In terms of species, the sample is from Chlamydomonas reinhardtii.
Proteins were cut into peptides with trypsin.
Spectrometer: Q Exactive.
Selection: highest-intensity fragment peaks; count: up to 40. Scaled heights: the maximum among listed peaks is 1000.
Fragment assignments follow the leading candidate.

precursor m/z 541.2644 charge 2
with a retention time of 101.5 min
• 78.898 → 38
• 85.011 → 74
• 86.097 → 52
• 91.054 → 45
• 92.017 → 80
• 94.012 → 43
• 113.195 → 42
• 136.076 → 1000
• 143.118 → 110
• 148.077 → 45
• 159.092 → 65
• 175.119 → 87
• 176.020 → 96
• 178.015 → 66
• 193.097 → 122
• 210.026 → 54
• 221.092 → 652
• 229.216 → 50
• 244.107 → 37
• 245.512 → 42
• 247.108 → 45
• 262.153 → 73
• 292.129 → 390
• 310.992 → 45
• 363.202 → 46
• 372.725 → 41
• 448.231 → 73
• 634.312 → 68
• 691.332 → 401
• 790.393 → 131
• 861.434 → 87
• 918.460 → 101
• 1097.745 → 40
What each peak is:
175.119 → y1
262.153 → y2
448.231 → y3
634.312 → y4
691.332 → y5
790.393 → y6
861.434 → y7
918.460 → y8
221.092 → b2
292.129 → b3
193.097 → a2
244.107 → int GW
136.076 → Y immonium
159.092 → W immonium
Peptide: YGAVGWWSR
ID confidence: 99%
Mods: none
Precursor mass error: +0.1 ppm
Explained intensity: 76%
Bond coverage: 8 of 8
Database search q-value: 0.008
Taxon: Chlamydomonas reinhardtii